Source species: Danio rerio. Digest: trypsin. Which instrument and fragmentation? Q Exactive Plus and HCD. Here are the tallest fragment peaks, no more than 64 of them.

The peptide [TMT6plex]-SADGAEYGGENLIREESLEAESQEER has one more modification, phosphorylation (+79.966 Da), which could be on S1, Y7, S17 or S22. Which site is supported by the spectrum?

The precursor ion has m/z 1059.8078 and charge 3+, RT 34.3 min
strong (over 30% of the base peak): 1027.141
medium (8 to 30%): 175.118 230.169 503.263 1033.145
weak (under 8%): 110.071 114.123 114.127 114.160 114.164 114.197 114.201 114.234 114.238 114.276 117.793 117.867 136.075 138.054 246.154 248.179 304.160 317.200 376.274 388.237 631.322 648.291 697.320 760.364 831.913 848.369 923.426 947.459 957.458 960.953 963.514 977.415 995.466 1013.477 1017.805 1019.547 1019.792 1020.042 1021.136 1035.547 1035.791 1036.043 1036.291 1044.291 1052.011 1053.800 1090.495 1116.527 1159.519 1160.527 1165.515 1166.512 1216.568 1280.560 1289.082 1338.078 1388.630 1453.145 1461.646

The site that agrees with y5 at 648.291, y7 at 848.369 and y8 at 977.415 is S17 and not S22. Checked against b7 at 923.426, b16++ at 960.953 and b10 at 1166.512: S17 fits, no fit for Y7. Modification at S17 explains b3 at 503.263, b6 at 760.364 and b16++ at 960.953; modification at S1 does not. The modification is placed on S17, which gives [TMT6plex]-SADGAEYGGENLIREES[Phospho]LEAESQEER.

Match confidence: very high
Fragment matches: 136.075: Y immonium | 175.118: y1 | 230.169: whole tag | 304.160: y2 | 317.200: b1 | 388.237: b2 | 503.263: b3 | 631.322: b5 | 648.291: y5 | 760.364: b6 | 831.913: b14++ | 848.369: y7 | 923.426: b7 | 957.458: y16-H3PO4++ | 960.953: b16++ | 977.415: y8 | 995.466: b17-H3PO4++ | 1027.141: precursor-H3PO4+++ | 1052.011: b18-H3PO4++ | 1053.800: precursor-H2O+++ | 1090.495: y9 | 1116.527: b19-H3PO4++ | 1159.519: y10-H3PO4 | 1160.527: y20-H3PO4++ | 1165.515: b19++ | 1166.512: b10 | 1216.568: b21-H3PO4++ | 1280.560: b11 | 1289.082: y23-H3PO4++ | 1338.078: y23++ | 1388.630: b24-H3PO4++ | 1453.145: b25-H3PO4++